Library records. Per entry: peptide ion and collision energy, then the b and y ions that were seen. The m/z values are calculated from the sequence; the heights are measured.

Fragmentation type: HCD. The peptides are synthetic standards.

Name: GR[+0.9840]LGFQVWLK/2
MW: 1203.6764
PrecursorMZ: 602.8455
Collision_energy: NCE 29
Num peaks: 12
147.113 12 y1
215.114 33 b2
260.197 10 y2
328.198 10 b3
410.739 4 y6^2
446.276 19 y3
495.792 21 y8^2
545.345 12 y4
673.403 16 y5
820.472 19 y6
877.493 100 y7
990.577 65 y8

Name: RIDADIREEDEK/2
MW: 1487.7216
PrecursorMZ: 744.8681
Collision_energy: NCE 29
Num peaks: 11
147.113 21 y1
276.155 100 y2
385.219 48 b3
391.182 19 y3
520.225 19 y4
649.268 66 y5
840.469 15 b7
969.511 12 b8
1098.554 14 b9
1213.581 60 b10
1342.623 15 b11

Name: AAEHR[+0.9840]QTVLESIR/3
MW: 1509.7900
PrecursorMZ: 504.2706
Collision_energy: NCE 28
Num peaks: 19
143.081 2 b2
175.119 7 y1
283.638 2 b5^2
288.203 2 y2
309.184 6 y5^2
375.235 24 y3
398.191 8 b7^2
409.183 2 b4
447.725 1 b8^2
504.278 85 y4
566.268 2 b5
617.362 100 y5
620.344 2 y10^2
684.865 2 y11^2
694.327 7 b6
716.430 14 y6
795.374 13 b7
817.478 7 y7
894.443 7 b8

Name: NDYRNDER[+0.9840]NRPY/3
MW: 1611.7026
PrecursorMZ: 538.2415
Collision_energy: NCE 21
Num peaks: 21
230.077 39 b2
279.134 23 y2
353.685 13 y5^2
389.659 6 b6^2
393.140 6 b3
418.206 32 y6^2
435.235 11 y3
454.181 22 b7^2
475.720 3 y7^2
532.723 21 b8^2
549.278 66 y4
589.745 2 b9^2
610.792 21 y9^2
663.284 3 b5
667.795 25 b10^2
692.324 100 y10^2
706.363 25 y5
749.837 35 y11^2
778.311 13 b6
835.406 3 y6
907.354 9 b7

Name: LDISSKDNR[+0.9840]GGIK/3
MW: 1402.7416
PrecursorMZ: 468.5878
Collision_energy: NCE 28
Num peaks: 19
147.113 15 y1
229.118 72 b2
260.197 3 y2
317.218 4 y3
342.202 4 b3
374.240 39 y4
444.749 12 y8^2
488.265 28 y9^2
531.781 100 y10^2
588.323 94 y11^2
629.325 1 b12^2
645.368 7 y6
645.836 99 y12^2
759.388 8 b7
760.395 20 y7
873.431 3 b8
888.490 4 y8
975.522 7 y9
1062.554 11 y10

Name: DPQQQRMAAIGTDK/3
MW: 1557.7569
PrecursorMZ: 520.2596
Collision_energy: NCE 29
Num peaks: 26
147.113 9 y1
213.087 16 b2
262.140 9 y2
267.150 4 y5^2
341.146 8 b3
363.187 4 y3
377.186 20 b6^2
420.209 31 y4
442.706 5 b7^2
469.204 7 b4
478.224 11 b8^2
481.758 24 y9^2
513.743 12 b9^2
533.293 20 y5
545.787 49 y10^2
570.285 1 b10^2
597.263 1 b5
604.330 29 y6
609.817 100 y11^2
649.320 3 b12^2
673.846 92 y12^2
675.367 15 y7
722.372 7 y13^2
753.364 4 b6
806.408 9 y8
1026.479 5 b9

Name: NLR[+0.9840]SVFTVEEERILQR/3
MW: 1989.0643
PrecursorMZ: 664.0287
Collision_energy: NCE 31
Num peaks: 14
175.119 3 y1
228.134 15 b2
343.227 1 y5^2
385.219 4 b3
407.748 3 y6^2
472.270 2 y7^2
536.791 2 y8^2
586.325 4 y9^2
636.849 13 y10^2
710.383 41 y11^2
759.917 19 y12^2
803.433 100 y13^2
881.976 26 y14^2
943.532 7 y7

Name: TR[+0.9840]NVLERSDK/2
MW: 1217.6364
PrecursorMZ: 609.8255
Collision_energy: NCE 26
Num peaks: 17
147.113 17 y1
259.140 39 b2
262.140 2 y2
349.172 6 y3
373.183 12 b3
472.251 14 b4
480.759 23 y8^2
505.273 17 y4
536.773 6 b9^2
559.302 9 y9^2
634.315 22 y5
747.400 43 y6
846.468 20 y7
870.479 3 b7
957.511 1 b8
960.511 100 y8
1072.538 15 b9

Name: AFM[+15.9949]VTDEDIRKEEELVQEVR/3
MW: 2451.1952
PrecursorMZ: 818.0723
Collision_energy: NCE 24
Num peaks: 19
175.119 5 y1
219.113 10 b2
274.187 6 y2
366.148 33 b3
465.217 7 b4
629.836 6 y10^2
681.291 6 b6
726.345 22 b12^2
764.428 28 y12^2
790.867 8 b13^2
872.484 6 y7
886.463 31 y14^2
943.976 31 y15^2
961.464 20 b16^2
994.500 100 y16^2
1001.526 7 y8
1044.034 80 y17^2
1117.552 47 y18^2
1139.549 7 b19^2

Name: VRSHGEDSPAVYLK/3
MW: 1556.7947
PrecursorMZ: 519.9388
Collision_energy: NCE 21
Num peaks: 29
147.113 23 y1
240.638 13 b4^2
260.197 12 y2
269.148 15 b5^2
333.670 87 b6^2
345.713 49 y6^2
389.229 11 y7^2
391.183 95 b7^2
423.260 16 y3
434.699 100 b8^2
480.268 32 b4
483.225 12 b9^2
518.744 26 b10^2
522.329 6 y4
537.289 3 b5
539.774 9 y10^2
568.278 57 b11^2
593.366 9 y5
649.810 55 b12^2
651.820 16 y12^2
666.332 3 b6
690.419 60 y6
706.352 20 b13^2
777.451 35 y7
781.359 7 b7
868.391 17 b8
892.477 34 y8
1021.520 3 y9
1078.542 7 y10

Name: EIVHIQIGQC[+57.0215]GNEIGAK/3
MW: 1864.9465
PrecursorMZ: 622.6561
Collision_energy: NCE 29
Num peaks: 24
147.113 9 y1
218.150 4 y2
243.134 4 b2
275.171 34 y3
360.706 2 b6^2
388.255 17 y4
424.700 25 y8^2
479.261 11 b4
488.729 3 y9^2
509.788 3 b9^2
517.298 4 y5
573.782 4 y11^2
592.345 19 b5
631.341 13 y6
688.362 79 y7
720.404 54 b6
812.417 15 y15^2
833.488 26 b7
848.393 100 y8
890.509 25 b8
976.452 16 y9
1018.568 22 b9
1033.473 31 y10
1146.557 4 y11

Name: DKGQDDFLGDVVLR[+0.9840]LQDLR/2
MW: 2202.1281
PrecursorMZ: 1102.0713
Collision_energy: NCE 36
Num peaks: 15
175.119 18 y1
244.129 7 b2
288.203 100 y2
403.230 5 y3
429.209 8 b4
531.289 10 y4
544.236 18 b5
644.373 30 y5
659.263 9 b6
801.458 5 y6
914.542 8 y7
919.416 6 b8
1013.610 5 y8
1112.679 8 y9
1284.727 7 y11

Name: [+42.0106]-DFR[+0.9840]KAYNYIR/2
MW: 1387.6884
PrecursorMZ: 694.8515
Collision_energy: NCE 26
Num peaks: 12
175.119 14 y1
288.203 4 y2
305.113 16 b2
451.266 5 y3
464.256 29 y7^2
542.799 9 y8^2
565.309 13 y4
616.333 60 y9^2
661.330 8 b5
728.373 34 y5
799.410 82 y6
927.505 100 y7

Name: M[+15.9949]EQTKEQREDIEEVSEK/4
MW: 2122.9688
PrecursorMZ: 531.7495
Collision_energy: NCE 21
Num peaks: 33
147.113 9 y1
182.097 2 y3^2
231.632 15 y4^2
276.155 5 y2
277.085 8 b2
296.153 10 y5^2
360.674 11 y6^2
363.187 53 y3
382.168 1 b6^2
405.144 2 b3
431.191 47 b10^3
462.256 52 y4
468.886 22 b11^3
497.570 2 y12^3
506.192 1 b4
511.900 100 b12^3
524.248 7 b8^2
540.269 5 y13^3
554.914 45 b13^3
573.951 15 y14^3
587.937 2 b14^3
591.298 70 y5
616.638 33 y15^3
617.302 13 y10^2
646.283 23 b10^2
659.652 25 y16^3
681.331 7 y11^2
702.825 32 b11^2
720.341 24 y6
745.852 11 y12^2
767.346 26 b12^2
831.867 36 b13^2
833.425 7 y7